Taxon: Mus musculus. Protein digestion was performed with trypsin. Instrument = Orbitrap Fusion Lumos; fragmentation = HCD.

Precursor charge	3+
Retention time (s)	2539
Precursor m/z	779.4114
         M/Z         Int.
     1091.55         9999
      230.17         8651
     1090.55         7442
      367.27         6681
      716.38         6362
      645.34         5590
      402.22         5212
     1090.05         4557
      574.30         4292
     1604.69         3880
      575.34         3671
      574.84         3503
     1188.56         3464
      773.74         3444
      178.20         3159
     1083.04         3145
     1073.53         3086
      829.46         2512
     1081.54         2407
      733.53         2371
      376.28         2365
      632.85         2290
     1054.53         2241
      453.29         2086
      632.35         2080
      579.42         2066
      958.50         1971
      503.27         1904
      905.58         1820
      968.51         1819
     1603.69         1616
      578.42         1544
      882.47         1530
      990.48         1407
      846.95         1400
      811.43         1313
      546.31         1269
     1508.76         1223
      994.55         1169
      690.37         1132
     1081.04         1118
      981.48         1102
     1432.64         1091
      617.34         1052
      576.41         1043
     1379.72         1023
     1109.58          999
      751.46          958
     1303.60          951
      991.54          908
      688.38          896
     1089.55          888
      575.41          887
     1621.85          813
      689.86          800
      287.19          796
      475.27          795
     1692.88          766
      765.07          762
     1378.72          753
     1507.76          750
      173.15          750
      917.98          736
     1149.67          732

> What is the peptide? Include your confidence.
[TMT6plex]-GDTAAALEDDNEGDK[TMT6plex]K[TMT6plex]
Confidence: 0.99
Alternatives: none close

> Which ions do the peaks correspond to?
y1: 376.28
y2: 733.53
y2²⁺: 367.27
y4: 905.58
y4²⁺: 453.29
y6²⁺: 574.84
y7²⁺: 632.35
y8: 1378.72
y8²⁺: 689.86
y9: 1507.76
b1: 287.19
b2: 402.22
b3: 503.27
b4: 574.30
b5: 645.34
b6: 716.38
b7: 829.46
b8: 958.50
b9: 1073.53
b10: 1188.56
b14: 1603.69
a3: 475.27
a4: 546.31
a5: 617.34
a6: 688.38
precursor-NH3³⁺: 773.74
intact tag: 230.17
y6²⁺ isotope: 575.34
y7²⁺ isotope: 632.85
y8²⁺ isotope: 690.37
y8 isotope: 1379.72
y9 isotope: 1508.76

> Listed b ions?
b1, b2, b3, b4, b5, b6, b7, b8, b9, b10 and b14.